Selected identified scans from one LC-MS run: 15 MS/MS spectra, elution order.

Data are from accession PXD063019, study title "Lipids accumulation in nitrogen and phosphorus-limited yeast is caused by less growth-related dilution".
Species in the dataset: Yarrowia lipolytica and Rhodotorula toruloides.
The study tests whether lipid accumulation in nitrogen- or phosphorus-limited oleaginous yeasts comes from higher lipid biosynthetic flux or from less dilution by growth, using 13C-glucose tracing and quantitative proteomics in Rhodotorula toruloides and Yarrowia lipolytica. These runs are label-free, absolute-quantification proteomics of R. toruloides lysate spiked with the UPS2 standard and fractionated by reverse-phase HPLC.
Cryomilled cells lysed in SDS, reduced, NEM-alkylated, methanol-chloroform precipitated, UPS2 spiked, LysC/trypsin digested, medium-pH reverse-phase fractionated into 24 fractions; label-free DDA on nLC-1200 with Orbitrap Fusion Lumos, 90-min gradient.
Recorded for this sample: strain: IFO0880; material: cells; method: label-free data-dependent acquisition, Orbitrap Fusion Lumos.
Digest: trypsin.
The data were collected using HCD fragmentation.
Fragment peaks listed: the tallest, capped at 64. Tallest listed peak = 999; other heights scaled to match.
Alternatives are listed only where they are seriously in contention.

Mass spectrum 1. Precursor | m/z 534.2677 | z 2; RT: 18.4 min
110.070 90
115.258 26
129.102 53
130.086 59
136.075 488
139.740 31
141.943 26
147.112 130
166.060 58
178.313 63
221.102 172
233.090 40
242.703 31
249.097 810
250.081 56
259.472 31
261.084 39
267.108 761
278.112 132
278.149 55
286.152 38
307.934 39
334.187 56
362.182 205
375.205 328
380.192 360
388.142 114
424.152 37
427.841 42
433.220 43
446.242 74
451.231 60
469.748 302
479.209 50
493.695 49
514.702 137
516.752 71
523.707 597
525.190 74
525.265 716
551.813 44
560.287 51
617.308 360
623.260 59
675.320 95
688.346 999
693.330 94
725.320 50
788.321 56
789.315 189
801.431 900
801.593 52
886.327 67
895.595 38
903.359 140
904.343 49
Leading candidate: EHIAGNAPMK 0.99
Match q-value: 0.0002; Neutral mass: 1066.521 Da
Peak labels: 688.346 = y7; 801.431 = y8; 249.097 = b2-H2O; 267.108 = b2; 525.265 = parent-H2O++; 380.192 = b3; 617.308 = y6; 375.205 = y3; 469.748 = y9++; 362.182 = b3-H2O; 147.112 = y1; 675.320 = b7-H2O; 693.330 = b7; 110.070 = imm H; 446.242 = y4; 451.231 = b4; 130.086 = y1-NH3; 278.149 = y2; 129.102 = y1-H2O; 560.287 = y5; 433.220 = b4-H2O

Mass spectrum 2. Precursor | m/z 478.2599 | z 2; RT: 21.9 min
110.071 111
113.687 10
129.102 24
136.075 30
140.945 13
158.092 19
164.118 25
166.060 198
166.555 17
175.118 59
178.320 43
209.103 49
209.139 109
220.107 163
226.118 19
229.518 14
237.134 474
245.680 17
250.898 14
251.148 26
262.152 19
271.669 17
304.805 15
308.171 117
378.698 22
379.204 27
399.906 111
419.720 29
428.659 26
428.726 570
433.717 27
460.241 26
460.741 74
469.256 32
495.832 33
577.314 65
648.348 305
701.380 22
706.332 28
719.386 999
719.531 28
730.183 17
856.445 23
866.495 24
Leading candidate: VHAASAMIR 0.99
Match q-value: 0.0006; Neutral mass: 954.505 Da
Peak labels: 719.386 = y7; 428.726 = y8++; 237.134 = b2; 648.348 = y6; 308.171 = b3; 110.071 = imm H; 209.139 = a2; 577.314 = y5; 175.118 = y1; 209.103 = int(HA); 469.256 = parent-H2O++; 419.720 = y8-H2O++; 379.204 = b4; 856.445 = y8; 701.380 = y7-H2O; 158.092 = y1-NH3

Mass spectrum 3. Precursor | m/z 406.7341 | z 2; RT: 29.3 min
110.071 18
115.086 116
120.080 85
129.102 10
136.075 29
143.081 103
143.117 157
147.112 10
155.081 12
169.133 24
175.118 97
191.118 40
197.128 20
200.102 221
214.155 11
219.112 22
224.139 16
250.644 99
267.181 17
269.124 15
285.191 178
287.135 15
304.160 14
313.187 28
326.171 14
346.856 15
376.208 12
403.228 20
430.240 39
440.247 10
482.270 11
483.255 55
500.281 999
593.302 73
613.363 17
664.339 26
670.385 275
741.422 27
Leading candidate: AAGIPVER 0.99
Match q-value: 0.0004; Organism: Rhodotorula toruloides; Neutral mass: 811.454 Da
Peak labels: 500.281 = y4; 670.385 = y6; 200.102 = b3; 285.191 = a4; 115.086 = a2; 143.081 = b2; 250.644 = y4++; 175.118 = y1; 483.255 = y4-NH3; 313.187 = b4; 741.422 = y7; 169.133 = int(PV-CO); 197.128 = int(PV); 403.228 = y3; 613.363 = y5; 287.135 = y2-NH3; 304.160 = y2; 326.171 = int(PVE); 482.270 = y4-H2O

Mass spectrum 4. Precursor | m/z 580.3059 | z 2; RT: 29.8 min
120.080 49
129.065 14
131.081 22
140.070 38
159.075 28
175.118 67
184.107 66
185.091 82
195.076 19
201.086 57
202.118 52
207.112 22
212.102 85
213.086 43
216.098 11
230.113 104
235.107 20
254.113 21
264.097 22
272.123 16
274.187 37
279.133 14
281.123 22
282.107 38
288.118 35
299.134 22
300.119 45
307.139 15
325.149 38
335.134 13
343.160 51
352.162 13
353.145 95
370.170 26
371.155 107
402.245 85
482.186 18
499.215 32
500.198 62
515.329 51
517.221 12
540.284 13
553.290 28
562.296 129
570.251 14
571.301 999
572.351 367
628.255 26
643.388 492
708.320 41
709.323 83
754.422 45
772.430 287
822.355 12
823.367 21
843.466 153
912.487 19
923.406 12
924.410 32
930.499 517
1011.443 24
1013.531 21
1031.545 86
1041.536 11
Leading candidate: QTSAEAGLQVR 0.99
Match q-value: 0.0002; Organism: Rhodotorula toruloides; Neutral mass: 1158.597 Da
Peak labels: 571.301 = parent-H2O++; 930.499 = y9; 643.388 = y6; 572.351 = y5; 772.430 = y7; 843.466 = y8; 371.155 = b4-NH3; 230.113 = b2; 1031.545 = y10; 212.102 = b2-H2O; 402.245 = y3; 175.118 = y1; 500.198 = b5-NH3; 201.086 = int(AE); 202.118 = a2; 515.329 = y4; 300.119 = b3-NH3; 754.422 = y7-H2O; 213.086 = b2-NH3; 274.187 = y2; 288.118 = int(SAE); 499.215 = b5-H2O; 159.075 = int(SA); 628.255 = b7-NH3; 370.170 = b4-H2O; 299.134 = b3-H2O; 131.081 = int(SA-CO); 254.113 = int(AEA-H2O); 1013.531 = y10-H2O; 912.487 = y9-H2O; 272.123 = int(AEA); 129.065 = int(AG); 570.251 = b6-H2O; 517.221 = b5

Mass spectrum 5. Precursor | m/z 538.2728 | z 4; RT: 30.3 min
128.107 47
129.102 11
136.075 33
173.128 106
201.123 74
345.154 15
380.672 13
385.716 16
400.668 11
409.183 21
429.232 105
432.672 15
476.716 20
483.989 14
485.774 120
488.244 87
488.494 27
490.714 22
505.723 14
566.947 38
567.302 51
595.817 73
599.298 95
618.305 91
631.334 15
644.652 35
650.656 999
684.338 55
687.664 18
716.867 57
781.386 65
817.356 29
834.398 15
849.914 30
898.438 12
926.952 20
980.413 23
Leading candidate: VTPGPHEGNAGYLSSSPARPR 0.99
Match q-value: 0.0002; Organism: Rhodotorula toruloides; Neutral mass: 2149.062 Da
Peak labels: 650.656 = y19+++; 485.774 = y9++; 173.128 = a2; 429.232 = y8++; 599.298 = y17+++; 618.305 = y18+++; 488.244 = y19++++; 201.123 = b2; 595.817 = y11++; 781.386 = y15++; 716.867 = y14++; 684.338 = y20+++; 567.302 = y10++; 566.947 = y16+++; 136.075 = imm Y; 849.914 = y16++; 488.494 = y19++++ M+1; 926.952 = y18++; 385.716 = y7++; 631.334 = y12++; 898.438 = y17++

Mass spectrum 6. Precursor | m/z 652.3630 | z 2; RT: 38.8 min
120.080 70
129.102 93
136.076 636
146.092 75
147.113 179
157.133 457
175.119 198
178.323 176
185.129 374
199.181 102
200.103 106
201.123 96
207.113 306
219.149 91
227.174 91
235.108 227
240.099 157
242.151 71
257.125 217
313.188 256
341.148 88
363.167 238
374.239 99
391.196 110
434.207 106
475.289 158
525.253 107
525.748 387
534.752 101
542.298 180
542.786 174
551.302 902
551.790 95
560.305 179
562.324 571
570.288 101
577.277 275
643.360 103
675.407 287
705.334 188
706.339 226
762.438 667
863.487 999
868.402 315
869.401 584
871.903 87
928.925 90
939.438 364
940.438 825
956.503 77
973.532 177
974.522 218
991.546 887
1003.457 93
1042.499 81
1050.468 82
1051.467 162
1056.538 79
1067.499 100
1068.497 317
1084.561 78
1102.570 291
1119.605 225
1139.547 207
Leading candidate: ALQQTSISTNIK 0.99
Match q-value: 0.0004; Organism: Rhodotorula toruloides; Neutral mass: 1302.711 Da
Peak labels: 863.487 = y8; 551.302 = y10-H2O++; 991.546 = y9; 762.438 = y7; 562.324 = y5; 157.133 = a2; 185.129 = b2; 1102.570 = y10-NH3; 675.407 = y6; 313.188 = b3; 1119.605 = y10; 974.522 = y9-NH3; 257.125 = int(QQ); 542.298 = b5; 560.305 = y10++; 147.113 = y1; 973.532 = y9-H2O; 475.289 = y4; 643.360 = parent-H2O++; 374.239 = y3; 201.123 = int(SI); 551.790 = y10-NH3++; 129.102 = y1-H2O; 242.151 = int(LQ)
Further peaks fit a co-eluting peptide: YAQAYQWTDR (2+), giving 175.119 = y1; 235.108 = b2; 363.167 = b3; 391.196 = y3; 434.207 = b4; 577.277 = y4; 705.334 = y5; 868.402 = y6; 939.438 = y7; 1067.499 = y8

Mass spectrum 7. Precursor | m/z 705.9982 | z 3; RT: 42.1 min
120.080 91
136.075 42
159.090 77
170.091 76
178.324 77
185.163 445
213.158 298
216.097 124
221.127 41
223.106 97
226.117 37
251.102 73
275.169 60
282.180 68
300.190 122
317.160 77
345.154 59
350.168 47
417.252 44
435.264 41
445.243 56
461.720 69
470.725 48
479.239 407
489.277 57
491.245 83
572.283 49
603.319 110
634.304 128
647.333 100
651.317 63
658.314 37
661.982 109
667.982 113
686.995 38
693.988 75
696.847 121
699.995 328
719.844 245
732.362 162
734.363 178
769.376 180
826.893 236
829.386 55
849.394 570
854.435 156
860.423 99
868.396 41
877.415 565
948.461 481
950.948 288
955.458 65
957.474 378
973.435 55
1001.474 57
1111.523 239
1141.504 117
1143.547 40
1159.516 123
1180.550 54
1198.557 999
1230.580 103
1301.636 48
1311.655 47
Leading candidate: GGTFTDVHASWPQENGERK 0.99
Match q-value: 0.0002; Organism: Rhodotorula toruloides; Neutral mass: 2114.973 Da
Peak labels: 877.415 = y15++; 479.239 = y8++; 957.474 = y8; 699.995 = parent-H2O+++; 950.948 = y16++; 719.844 = y12++; 826.893 = y14++; 769.376 = y13++; 732.362 = y6; 634.304 = y16+++; 216.097 = b3; 1159.516 = b11; 1141.504 = b11-H2O; 667.982 = y17+++; 603.319 = y5; 1230.580 = y10; 860.423 = y7; 120.080 = imm F; 159.090 = imm W; 651.317 = y11++; 345.154 = b4-H2O; 1001.474 = y17++; 489.277 = y4; 973.435 = b10; 572.283 = y9++; 470.725 = y8-NH3++; 1301.636 = y11; 350.168 = int(TFT); 868.396 = b9-H2O; 1143.547 = y9; 686.995 = y18+++; 226.117 = int(PQ)
Further peaks fit a co-eluting peptide: VLSYVDSGVSEGAK (2+), giving 213.158 = b2; 275.169 = y3; 300.190 = b3; 491.245 = y5; 647.333 = y7; 734.363 = y8; 849.394 = y9; 948.461 = y10; 1111.523 = y11; 1198.557 = y12

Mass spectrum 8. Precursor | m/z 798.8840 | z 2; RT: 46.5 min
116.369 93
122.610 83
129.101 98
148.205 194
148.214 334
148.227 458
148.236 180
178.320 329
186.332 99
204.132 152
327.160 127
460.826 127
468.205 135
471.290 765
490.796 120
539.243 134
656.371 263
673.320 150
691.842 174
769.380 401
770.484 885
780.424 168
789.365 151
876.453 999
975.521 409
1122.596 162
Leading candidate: GESNSFVGYGQPGIGK 0.90
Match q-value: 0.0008; Neutral mass: 1595.753 Da
Peak labels: 876.453 = y9; 471.290 = y5; 975.521 = y10; 656.371 = y7; 1122.596 = y11; 204.132 = y2; 129.101 = y1-H2O

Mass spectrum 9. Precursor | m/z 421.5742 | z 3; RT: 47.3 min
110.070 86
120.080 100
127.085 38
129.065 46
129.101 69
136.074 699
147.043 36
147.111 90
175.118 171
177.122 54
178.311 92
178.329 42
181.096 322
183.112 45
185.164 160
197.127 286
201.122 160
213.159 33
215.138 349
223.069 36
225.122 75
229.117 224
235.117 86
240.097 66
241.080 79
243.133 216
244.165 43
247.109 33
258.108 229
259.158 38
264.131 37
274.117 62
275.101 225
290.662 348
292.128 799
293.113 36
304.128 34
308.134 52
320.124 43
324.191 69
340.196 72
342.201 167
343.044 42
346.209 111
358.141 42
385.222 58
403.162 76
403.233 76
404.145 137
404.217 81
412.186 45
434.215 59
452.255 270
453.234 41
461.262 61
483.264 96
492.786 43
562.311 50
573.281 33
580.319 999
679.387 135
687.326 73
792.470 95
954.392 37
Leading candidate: ELVELVPHAQK 0.99
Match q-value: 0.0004; Organism: Rhodotorula toruloides; Neutral mass: 1261.701 Da
Peak labels: 580.319 = y5; 215.138 = a2; 290.662 = y5++; 452.255 = y8-H2O++; 243.133 = b2; 342.201 = b3; 679.387 = y6; 346.209 = y3; 483.264 = y4; 792.470 = y7; 147.111 = y1; 110.070 = imm H; 225.122 = b2-H2O; 340.196 = y6++; 129.101 = y1-H2O; 324.191 = b3-H2O; 461.262 = y8++; 434.215 = int(PHAQ); 453.234 = b4-H2O

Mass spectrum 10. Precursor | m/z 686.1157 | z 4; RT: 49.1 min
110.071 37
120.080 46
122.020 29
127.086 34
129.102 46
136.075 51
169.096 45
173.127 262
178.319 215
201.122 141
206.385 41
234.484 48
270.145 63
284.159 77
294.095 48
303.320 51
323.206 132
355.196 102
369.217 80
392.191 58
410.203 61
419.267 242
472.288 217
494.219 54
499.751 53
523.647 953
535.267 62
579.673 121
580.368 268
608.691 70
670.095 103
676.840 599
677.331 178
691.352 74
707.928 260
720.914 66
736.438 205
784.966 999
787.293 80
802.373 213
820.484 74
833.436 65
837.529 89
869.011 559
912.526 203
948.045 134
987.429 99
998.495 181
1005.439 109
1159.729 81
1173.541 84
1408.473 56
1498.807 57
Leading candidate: SLSVEDDTASPAPGPSAPPKPPVAIGRK 0.90
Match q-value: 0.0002; Organism: Rhodotorula toruloides; Neutral mass: 2740.434 Da
Peak labels: 784.966 = y16++; 523.647 = y16+++; 869.011 = y18++; 580.368 = y11++; 173.127 = a2; 707.928 = y14++; 419.267 = y8++; 472.288 = y14+++; 736.438 = y15++; 912.526 = y19++; 201.122 = b2; 948.045 = y20++; 323.206 = int(PPK); 579.673 = y18+++; 1005.439 = b10; 987.429 = b10-H2O; 837.529 = y8; 1159.729 = y11; 369.217 = b4-H2O; 820.484 = y17++; 608.691 = y19+++; 270.145 = b3-H2O; 410.203 = int(PGPSA); 129.102 = y1-H2O; 169.096 = int(PA)

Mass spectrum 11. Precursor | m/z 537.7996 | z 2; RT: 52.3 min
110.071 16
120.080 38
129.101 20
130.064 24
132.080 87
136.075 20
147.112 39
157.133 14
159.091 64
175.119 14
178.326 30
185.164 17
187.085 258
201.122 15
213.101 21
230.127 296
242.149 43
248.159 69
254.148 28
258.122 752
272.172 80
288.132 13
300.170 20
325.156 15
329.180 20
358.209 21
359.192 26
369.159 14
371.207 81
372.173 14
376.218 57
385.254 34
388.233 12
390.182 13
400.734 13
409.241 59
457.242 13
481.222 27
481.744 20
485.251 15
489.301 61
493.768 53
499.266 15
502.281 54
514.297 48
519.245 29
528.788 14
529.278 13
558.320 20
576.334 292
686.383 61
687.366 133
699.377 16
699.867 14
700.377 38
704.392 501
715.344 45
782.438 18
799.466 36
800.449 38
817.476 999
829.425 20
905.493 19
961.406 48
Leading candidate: AWLQSLQTK 0.99
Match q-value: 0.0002; Neutral mass: 1073.585 Da
Peak labels: 817.476 = y7; 258.122 = b2; 704.392 = y6; 230.127 = a2; 576.334 = y5; 687.366 = y6-NH3; 371.207 = b3; 248.159 = y2; 159.091 = imm W; 686.383 = y6-H2O; 489.301 = y4; 409.241 = y7++; 376.218 = y3; 502.281 = y8++; 493.768 = y8-NH3++; 242.149 = int(LQ); 147.112 = y1; 800.449 = y7-NH3; 799.466 = y7-H2O; 359.192 = y3-NH3; 358.209 = y3-H2O; 300.170 = int(WL); 558.320 = y5-H2O; 329.180 = int(LQS); 129.101 = y1-H2O; 699.377 = b6; 201.122 = int(SL); 499.266 = b4; 457.242 = int(QSLQ)

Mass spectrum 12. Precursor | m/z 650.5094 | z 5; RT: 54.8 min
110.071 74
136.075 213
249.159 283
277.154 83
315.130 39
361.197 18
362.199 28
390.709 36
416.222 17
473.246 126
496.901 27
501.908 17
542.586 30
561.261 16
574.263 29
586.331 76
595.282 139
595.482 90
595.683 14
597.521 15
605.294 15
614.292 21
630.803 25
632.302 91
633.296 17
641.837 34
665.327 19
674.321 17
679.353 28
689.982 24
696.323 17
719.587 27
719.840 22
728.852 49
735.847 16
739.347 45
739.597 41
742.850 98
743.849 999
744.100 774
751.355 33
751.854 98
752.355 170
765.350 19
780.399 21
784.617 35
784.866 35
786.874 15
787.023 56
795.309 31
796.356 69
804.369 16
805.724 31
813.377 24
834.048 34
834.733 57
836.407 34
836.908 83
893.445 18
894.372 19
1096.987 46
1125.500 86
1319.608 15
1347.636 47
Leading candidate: LYPSRPSPGPEC[Nethylmaleimide]TLHPMTSYEGHLGGPSR 0.90
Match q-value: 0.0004; Organism: Rhodotorula toruloides; Neutral mass: 3247.511 Da
Peak labels: 249.159 = a2; 136.075 = imm Y; 595.282 = y27^5; 473.246 = y5; 595.482 = y27^5 M+1; 277.154 = b2; 586.331 = y6; 110.071 = imm H; 390.709 = y8++; 542.586 = y15+++; 362.199 = y7++; 496.901 = y14+++; 630.803 = y12++; 813.377 = y15++; 689.982 = y18+++; 765.350 = y20+++; 416.222 = y4; 696.323 = y13++; 804.369 = y15-H2O++; 735.847 = y14-H2O++; 595.683 = y27^5 M+2

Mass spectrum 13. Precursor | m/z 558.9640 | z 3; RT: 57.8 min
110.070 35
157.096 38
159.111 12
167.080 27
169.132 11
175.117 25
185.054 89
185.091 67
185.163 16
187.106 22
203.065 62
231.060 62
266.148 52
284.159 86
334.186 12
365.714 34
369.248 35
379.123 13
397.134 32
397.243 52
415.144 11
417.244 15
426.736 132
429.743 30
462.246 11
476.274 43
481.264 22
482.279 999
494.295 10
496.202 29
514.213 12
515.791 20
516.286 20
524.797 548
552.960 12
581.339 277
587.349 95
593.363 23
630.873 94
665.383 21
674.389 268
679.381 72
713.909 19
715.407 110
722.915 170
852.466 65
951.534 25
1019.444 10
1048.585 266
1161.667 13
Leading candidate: DDPSVIPVHQGILER 0.99
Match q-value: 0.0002; Neutral mass: 1673.870 Da
Peak labels: 482.279 = y13+++; 524.797 = y9++; 581.339 = y10++; 674.389 = y12++; 1048.585 = y9; 722.915 = y13++; 426.736 = y7++; 715.407 = y6; 587.349 = y5; 630.873 = y11++; 284.159 = int(PSV); 185.091 = int(PS); 852.466 = y7; 203.065 = a2; 231.060 = b2; 266.148 = int(PSV-H2O); 397.243 = int(PSVI); 476.274 = y8++; 157.096 = int(PS-CO); 110.070 = imm H; 397.134 = b4-H2O; 496.202 = b5-H2O; 167.080 = int(PS-H2O); 951.534 = y8; 175.117 = y1; 593.363 = int(PSVIPV); 187.106 = int(SV); 665.383 = y12-H2O++; 515.791 = y9-H2O++; 516.286 = y9-NH3++; 713.909 = y13-H2O++; 417.244 = y3; 1161.667 = y10; 552.960 = parent-H2O+++; 159.111 = int(SV-CO); 334.186 = int(PVH); 514.213 = b5; 415.144 = b4; 462.246 = int(PVHQ); 494.295 = int(PSVIP)

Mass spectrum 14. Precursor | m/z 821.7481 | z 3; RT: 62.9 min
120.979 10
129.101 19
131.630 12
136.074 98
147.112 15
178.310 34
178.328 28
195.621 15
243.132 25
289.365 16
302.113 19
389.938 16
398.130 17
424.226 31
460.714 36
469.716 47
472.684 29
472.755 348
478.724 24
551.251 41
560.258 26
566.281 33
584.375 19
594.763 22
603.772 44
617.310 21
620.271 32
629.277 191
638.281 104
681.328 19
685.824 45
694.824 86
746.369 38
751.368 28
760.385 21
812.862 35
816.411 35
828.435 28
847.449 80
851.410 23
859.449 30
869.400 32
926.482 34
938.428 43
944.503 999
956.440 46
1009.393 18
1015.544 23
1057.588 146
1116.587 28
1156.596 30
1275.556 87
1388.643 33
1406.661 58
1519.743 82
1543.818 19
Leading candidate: TAAHQTASTSYSSLLPPALSASSSK 0.90
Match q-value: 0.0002; Organism: Rhodotorula toruloides; Neutral mass: 2462.222 Da
Peak labels: 944.503 = y10; 472.755 = y10++; 1057.588 = y11; 638.281 = b13-H2O++; 136.074 = imm Y; 1275.556 = b13-H2O; 694.824 = b14-H2O++; 1519.743 = b15; 847.449 = y9; 1406.661 = b14; 469.716 = b10-H2O++; 956.440 = b10; 603.772 = b12++; 938.428 = b10-H2O; 551.251 = b11-H2O++; 926.482 = y10-H2O; 1388.643 = b14-H2O; 566.281 = y6; 869.400 = b9; 424.226 = y9++; 751.368 = b15-H2O++; 560.258 = b11++; 478.724 = b10++; 851.410 = b9-H2O; 594.763 = b12-H2O++; 760.385 = b15++; 681.328 = b7; 129.101 = y1-H2O; 147.112 = y1
Further peaks fit a co-eluting peptide: EGNDLYHEM[Oxidation]IETGVIQLENDK (3+), giving 746.369 = y6; 859.449 = y7; 1015.544 = y9; 1116.587 = y10

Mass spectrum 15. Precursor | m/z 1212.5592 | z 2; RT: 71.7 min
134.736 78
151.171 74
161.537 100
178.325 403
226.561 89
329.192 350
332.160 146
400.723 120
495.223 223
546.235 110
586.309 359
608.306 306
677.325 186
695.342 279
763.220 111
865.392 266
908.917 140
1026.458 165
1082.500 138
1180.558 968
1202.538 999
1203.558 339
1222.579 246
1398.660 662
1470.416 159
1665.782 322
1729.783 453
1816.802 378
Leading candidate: YPSFISPSM[Oxidation]PVPTSSEDWAPGR 0.90
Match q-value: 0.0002; Neutral mass: 2423.104 Da
Peak labels: 1202.538 = y11; 1180.558 = parent-CH4SO++; 1398.660 = y13; 1729.783 = y16; 1816.802 = y17; 586.309 = y5; 329.192 = y3; 1203.558 = parent-H2O++; 1665.782 = y16-CH4SO; 608.306 = b5; 695.342 = b6; 865.392 = y16++; 1222.579 = b11; 495.223 = b4; 677.325 = b6-H2O; 1026.458 = b9; 332.160 = int(PSF); 908.917 = y17++; 1082.500 = y20++